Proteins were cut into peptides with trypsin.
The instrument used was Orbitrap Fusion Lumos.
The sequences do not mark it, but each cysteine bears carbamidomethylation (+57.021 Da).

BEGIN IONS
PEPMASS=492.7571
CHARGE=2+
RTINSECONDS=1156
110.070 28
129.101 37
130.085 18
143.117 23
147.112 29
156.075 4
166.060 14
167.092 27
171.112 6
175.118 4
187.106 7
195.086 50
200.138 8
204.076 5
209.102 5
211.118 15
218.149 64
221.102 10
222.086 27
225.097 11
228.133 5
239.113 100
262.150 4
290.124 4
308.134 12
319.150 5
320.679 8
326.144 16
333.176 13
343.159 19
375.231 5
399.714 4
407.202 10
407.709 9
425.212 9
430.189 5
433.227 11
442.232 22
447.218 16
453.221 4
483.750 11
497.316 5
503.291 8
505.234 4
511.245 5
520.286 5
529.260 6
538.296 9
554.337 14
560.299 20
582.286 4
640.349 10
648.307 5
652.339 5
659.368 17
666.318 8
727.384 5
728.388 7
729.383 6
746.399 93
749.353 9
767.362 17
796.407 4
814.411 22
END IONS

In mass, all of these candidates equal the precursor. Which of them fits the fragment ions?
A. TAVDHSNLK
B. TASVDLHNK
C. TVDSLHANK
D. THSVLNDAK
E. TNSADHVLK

Candidate D, THSVLNDAK. Matched b and y ions stand at 2 for A, 2 for B, 2 for C, 14 for D and 2 for E.

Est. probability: 99%
Peak annotations: y1 147.112 | y2 218.149 | y3 333.176 | y4 447.218 | y5 560.299 | y6 659.368 | y7 746.399 | y8++ 442.232 | b2 239.113 | b3 326.144 | b4 425.212 | b5 538.296 | b6 652.339 | b7 767.362 | y1-H2O 129.101 | y1-NH3 130.085 | y2-H2O 200.138 | y4-NH3 430.189 | y7-H2O 728.388 | y8-H2O++ 433.227 | b2-H2O 221.102 | b3-H2O 308.134 | b4-H2O 407.202 | b5-H2O 520.286 | b7-H2O 749.353 | a2 211.118 | parent-H2O++ 483.750 | SV internal 187.106 | HS internal 225.097 | LN internal 228.133 | LND internal 343.159 | Imm-H 110.070